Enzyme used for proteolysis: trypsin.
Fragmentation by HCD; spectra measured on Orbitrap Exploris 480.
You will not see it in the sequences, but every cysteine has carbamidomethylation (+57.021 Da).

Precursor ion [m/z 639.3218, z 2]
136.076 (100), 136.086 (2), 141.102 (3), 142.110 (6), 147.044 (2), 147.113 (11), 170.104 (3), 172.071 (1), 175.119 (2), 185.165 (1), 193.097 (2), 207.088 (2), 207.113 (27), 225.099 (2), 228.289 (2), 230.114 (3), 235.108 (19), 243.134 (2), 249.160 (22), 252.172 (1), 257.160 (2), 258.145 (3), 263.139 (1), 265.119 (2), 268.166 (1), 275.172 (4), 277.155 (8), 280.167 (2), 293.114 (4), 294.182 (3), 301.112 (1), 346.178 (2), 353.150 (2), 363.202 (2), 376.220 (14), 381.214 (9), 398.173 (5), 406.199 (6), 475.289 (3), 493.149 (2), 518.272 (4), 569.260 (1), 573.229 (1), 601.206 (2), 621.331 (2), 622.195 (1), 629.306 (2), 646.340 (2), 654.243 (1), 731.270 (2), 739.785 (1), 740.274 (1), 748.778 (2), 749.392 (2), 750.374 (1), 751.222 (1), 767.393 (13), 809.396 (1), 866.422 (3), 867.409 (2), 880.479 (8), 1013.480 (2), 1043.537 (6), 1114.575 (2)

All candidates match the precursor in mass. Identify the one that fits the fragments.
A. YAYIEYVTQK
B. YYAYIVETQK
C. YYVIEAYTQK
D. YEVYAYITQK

Select A (YAYIEYVTQK).

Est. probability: 0.99
Annotated peaks:
m/z 147.113: y1
m/z 275.172: y2
m/z 376.220: y3
m/z 475.289: y4
m/z 767.393: y6
m/z 880.479: y7
m/z 1043.537: y8
m/z 1114.575: y9
m/z 235.108: b2
m/z 398.173: b3
m/z 257.160: y2-H2O
m/z 258.145: y2-NH3
m/z 621.331: y5-NH3
m/z 750.374: y6-NH3
m/z 207.113: a2
m/z 230.114: TQ internal
m/z 243.134: IE internal
m/z 249.160: YI-CO internal
m/z 263.139: YV internal
m/z 265.119: EY-CO internal
m/z 277.155: YI internal
m/z 293.114: EY internal
m/z 406.199: YIE internal
m/z 569.260: YIEY internal
m/z 136.076: imm. Y